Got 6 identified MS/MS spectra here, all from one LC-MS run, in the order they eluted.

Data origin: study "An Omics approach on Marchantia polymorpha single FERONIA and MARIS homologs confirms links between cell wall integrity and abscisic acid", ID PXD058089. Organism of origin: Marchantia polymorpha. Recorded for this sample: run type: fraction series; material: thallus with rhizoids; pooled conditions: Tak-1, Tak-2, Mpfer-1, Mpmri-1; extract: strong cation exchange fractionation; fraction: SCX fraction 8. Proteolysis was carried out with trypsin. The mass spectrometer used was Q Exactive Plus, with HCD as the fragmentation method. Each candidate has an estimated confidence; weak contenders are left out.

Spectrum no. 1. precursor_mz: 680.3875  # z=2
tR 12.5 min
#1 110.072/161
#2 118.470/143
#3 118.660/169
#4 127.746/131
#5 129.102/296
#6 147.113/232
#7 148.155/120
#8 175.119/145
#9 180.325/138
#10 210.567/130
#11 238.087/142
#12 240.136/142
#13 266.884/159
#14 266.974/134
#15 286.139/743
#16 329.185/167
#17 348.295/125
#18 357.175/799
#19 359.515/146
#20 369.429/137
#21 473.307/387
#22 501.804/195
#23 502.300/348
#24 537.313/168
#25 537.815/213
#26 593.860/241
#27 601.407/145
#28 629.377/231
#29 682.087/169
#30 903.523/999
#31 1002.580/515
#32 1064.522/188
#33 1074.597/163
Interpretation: GDLAVSSQKPTKK isolated at M+1 0.99
Matched intensity: 59%; Order not shown by the fragments: G1-D2, S6-Q8, P10-K12
Assigned peaks:
* 129.102 = y1-H2O
* 147.113 = y1
* 286.139 = b3
* 357.175 = b4
* 473.307 = y4
* 501.804 = y9 2+
* 537.313 = y10 2+
* 537.815 = y10 2+ M+1
* 593.860 = y11 2+
* 601.407 = y5
* 903.523 = y8
* 1002.580 = y9

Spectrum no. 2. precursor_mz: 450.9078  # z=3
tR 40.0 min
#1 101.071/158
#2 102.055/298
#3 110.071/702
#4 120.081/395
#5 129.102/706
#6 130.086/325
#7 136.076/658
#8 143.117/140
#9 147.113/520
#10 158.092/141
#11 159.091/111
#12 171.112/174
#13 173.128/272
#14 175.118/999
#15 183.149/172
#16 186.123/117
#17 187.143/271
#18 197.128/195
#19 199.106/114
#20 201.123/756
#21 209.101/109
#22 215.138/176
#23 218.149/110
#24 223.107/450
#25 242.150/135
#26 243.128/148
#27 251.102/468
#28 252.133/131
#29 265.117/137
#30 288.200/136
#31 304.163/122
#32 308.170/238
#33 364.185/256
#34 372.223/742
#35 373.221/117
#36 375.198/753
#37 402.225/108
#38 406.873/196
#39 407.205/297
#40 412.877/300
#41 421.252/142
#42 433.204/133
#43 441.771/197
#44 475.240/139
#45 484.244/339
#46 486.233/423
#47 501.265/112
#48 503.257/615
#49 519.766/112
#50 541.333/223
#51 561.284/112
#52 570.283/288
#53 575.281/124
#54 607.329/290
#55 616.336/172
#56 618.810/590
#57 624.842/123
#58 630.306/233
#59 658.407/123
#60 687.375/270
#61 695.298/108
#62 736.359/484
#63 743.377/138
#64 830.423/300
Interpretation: LPTAHSIEEPGAK isolated at M+1 0.99
Matched intensity: 40%; Order not shown by the fragments: P10-G11
Assigned peaks:
* 102.055 = immonium E
* 110.071 = immonium H
* 129.102 = y1-H2O
* 130.086 = y1-NH3
* 147.113 = y1
* 183.149 = a2
* 201.123 = y2-NH3
* 218.149 = y2
* 304.163 = b6 2+
* 372.223 = y4
* 407.205 = y8-NH3 2+
* 412.877 = y12 3+
* 475.240 = y9-H2O 2+
* 484.244 = y9 2+
* 501.265 = y5
* 519.766 = y10 2+
* 561.284 = y11-H2O 2+
* 570.283 = y11 2+
* 618.810 = y12 2+
* 630.306 = y6
* 830.423 = y8

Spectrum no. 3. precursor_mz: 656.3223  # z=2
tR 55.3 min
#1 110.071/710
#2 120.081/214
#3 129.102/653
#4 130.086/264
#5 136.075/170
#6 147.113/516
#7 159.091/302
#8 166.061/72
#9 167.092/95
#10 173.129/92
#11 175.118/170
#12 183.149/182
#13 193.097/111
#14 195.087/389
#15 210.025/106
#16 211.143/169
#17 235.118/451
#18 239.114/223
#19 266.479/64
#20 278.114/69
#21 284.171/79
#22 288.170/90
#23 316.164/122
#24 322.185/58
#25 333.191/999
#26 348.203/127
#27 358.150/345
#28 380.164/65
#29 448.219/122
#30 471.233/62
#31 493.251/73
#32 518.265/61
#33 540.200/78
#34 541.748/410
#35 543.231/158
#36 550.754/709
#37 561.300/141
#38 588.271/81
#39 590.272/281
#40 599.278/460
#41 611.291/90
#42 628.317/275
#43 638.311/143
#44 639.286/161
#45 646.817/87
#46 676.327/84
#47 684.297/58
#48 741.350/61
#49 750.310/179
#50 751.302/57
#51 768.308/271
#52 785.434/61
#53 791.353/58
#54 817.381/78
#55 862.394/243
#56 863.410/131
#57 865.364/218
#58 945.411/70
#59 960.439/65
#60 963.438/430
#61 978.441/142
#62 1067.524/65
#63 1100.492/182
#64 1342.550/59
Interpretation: IPHTADDLDWK isolated at M+1 0.99
Matched intensity: 64%; Order not shown by the fragments: none
Assigned peaks:
* 110.071 = immonium H
* 129.102 = y1-H2O
* 130.086 = y1-NH3
* 147.113 = y1
* 159.091 = immonium W
* 183.149 = a2
* 211.143 = b2
* 235.118 = int PH
* 239.114 = int HT
* 316.164 = y2-NH3
* 333.191 = y2
* 348.203 = b3
* 448.219 = y3
* 541.748 = y9-H2O 2+
* 550.754 = y9 2+
* 561.300 = y4
* 590.272 = y10-H2O 2+
* 599.278 = y10 2+
* 646.817 = p-H2O 2+
* 676.327 = y5
* 791.353 = y6
* 862.394 = y7
* 863.410 = b8
* 960.439 = b9-H2O
* 963.438 = y8
* 978.441 = b9
* 1100.492 = y9

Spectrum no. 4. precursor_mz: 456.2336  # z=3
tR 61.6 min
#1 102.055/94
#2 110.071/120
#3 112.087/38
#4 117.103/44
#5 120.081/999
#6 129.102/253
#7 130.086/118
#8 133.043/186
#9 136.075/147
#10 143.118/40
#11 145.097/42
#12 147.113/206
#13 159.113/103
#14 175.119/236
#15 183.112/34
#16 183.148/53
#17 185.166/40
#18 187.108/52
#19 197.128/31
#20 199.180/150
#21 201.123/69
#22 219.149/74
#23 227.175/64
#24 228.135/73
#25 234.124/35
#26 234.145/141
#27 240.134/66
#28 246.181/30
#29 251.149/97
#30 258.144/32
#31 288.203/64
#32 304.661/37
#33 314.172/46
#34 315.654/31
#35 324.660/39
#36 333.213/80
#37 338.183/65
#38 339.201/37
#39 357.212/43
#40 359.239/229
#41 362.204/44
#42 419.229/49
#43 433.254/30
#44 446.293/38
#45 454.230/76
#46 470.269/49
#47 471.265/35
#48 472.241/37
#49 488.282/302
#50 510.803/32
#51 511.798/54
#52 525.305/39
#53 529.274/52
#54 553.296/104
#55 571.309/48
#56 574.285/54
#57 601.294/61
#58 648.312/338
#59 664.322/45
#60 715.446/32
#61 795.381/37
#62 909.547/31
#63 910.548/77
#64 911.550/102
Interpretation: EKVDVFC(cam)EAIR isolated at M+1 0.99
Matched intensity: 51%; Order not shown by the fragments: E1-K2
Assigned peaks:
* 102.055 = a1
* 112.087 = immonium R-NH3
* 120.081 = immonium F
* 133.043 = immonium C(cam)
* 175.119 = y1
* 240.134 = b2-H2O
* 258.144 = b2
* 288.203 = y2
* 314.172 = int VDV
* 315.654 = y5-H2O 2+
* 324.660 = y5 2+
* 339.201 = b3-H2O
* 357.212 = b3
* 359.239 = y3
* 454.230 = b4-H2O
* 470.269 = y4-H2O
* 472.241 = b4
* 488.282 = y4
* 553.296 = b5-H2O
* 571.309 = b5
* 648.312 = y5
* 795.381 = y6

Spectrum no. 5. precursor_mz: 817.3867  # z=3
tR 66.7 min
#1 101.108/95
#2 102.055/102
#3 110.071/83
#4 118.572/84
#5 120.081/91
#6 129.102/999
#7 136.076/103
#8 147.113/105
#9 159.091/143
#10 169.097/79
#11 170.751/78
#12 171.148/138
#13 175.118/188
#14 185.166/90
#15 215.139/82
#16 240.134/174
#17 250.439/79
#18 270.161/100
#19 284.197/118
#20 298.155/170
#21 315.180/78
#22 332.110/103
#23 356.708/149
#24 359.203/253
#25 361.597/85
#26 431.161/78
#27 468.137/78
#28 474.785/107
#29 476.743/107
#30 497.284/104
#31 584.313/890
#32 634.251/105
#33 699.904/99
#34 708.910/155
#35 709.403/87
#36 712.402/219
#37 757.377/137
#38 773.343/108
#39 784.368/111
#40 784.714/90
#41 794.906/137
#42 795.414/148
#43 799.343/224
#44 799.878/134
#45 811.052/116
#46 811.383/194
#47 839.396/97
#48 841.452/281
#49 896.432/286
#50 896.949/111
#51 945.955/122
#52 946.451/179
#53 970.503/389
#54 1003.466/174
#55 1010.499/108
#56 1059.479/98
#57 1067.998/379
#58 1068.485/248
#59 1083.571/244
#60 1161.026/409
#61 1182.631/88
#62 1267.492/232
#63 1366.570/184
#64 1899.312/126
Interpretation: KWEDVDYSEDVIEEKPQPSR isolated at M+1 0.99
Matched intensity: 58%; Order not shown by the fragments: S8-D10, P16-Q17, P18-S19
Assigned peaks:
* 101.108 = a1
* 102.055 = immonium E
* 136.076 = immonium Y
* 159.091 = immonium W
* 175.118 = y1
* 298.155 = b2-NH3
* 315.180 = b2
* 332.110 = int SED
* 356.708 = y6 2+
* 359.203 = y3
* 476.743 = y8-H2O 2+
* 584.313 = y5
* 634.251 = b10 2+
* 712.402 = y6
* 757.377 = y13 2+
* 773.343 = b6
* 811.052 = p-H2O 3+
* 811.383 = p-NH3 3+
* 841.452 = y7
* 896.432 = y15 2+
* 945.955 = y16 2+
* 946.451 = y16 2+ M+1
* 970.503 = y8
* 1003.466 = y17 2+
* 1059.479 = y18-NH3 2+
* 1067.998 = y18 2+
* 1083.571 = y9
* 1161.026 = y19 2+
* 1182.631 = y10
* 1267.492 = b10
* 1366.570 = b11

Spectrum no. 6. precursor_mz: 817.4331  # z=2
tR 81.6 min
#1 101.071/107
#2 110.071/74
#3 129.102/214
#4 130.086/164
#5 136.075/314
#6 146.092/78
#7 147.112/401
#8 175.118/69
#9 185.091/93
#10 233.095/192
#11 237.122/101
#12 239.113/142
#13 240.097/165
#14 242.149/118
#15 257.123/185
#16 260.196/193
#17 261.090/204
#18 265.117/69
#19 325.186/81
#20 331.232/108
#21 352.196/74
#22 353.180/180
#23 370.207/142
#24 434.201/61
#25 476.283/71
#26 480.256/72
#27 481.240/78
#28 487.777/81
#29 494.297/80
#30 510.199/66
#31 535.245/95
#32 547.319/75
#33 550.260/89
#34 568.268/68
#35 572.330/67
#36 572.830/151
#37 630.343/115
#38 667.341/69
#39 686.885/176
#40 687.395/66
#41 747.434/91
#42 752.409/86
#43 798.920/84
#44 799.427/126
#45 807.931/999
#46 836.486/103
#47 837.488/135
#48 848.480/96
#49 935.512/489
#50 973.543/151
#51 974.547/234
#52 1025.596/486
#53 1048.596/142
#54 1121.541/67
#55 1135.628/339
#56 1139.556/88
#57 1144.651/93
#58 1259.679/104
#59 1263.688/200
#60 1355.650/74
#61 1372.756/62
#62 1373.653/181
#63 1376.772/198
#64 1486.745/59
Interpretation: EMLDGLHTLQYAIK isolated at M+2 0.98
Matched intensity: 32%; Order not shown by the fragments: E1-M2, L3-D4, G5-L6, T8-Q10
Assigned peaks:
* 101.071 = immonium Q
* 110.071 = immonium H
* 129.102 = y1-H2O
* 130.086 = y1-NH3
* 136.075 = immonium Y
* 147.112 = y1
* 233.095 = a2
* 260.196 = y2
* 261.090 = b2
* 331.232 = y3
* 352.196 = int LHT
* 476.283 = y4-H2O
* 480.256 = int HTLQ
* 494.297 = y4
* 572.330 = y10 2+
* 572.830 = y10 2+ M+1
* 836.486 = y7
* 837.488 = y7 M+1
* 973.543 = y8
* 974.547 = y8 M+1